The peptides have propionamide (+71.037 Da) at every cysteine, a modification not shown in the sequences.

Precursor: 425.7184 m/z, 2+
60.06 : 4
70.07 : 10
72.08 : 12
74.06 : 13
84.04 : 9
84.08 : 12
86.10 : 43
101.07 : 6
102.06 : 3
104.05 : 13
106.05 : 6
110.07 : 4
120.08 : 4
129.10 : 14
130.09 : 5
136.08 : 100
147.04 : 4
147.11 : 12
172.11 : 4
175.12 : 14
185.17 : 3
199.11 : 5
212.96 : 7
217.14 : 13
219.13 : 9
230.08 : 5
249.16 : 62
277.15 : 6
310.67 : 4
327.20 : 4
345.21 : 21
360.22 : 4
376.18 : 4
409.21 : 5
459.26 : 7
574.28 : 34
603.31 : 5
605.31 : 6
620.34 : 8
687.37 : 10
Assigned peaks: 147.11 (y1), 345.21 (y3), 459.26 (y4), 574.28 (y5), 687.37 (y6), 277.15 (b2), 129.10 (y1-H2O), 130.09 (y1-NH3), 327.20 (y3-H2O), 249.16 (a2), 199.11 (int. PT), 230.08 (int. DN), 70.07 (Imm-P), 74.06 (Imm-T), 84.08 (Imm-K-NH3), 86.10 (Imm-L/I), 136.08 (Imm-Y)
What it could be: {"YIDNPTK": "99%"}
Mass error: -1.2 ppm
Backbone bonds with an ion: 5 of 6
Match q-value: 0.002
From protein: medium-chain acyl-CoA ligase (ACSM3, F1MES1)
Protein positions: 441-447
Organism: Bos taurus
Order not shown by the fragments: P5-T6

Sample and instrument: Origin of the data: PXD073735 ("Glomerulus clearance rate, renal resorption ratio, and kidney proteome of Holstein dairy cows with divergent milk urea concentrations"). Source organism: Bos taurus. Sample conditions: strain: German Holstein; material: kidney cortex and medulla; medium: total mixed ration, 15% crude protein. Protease used: trypsin. Instrument: Q Exactive HF.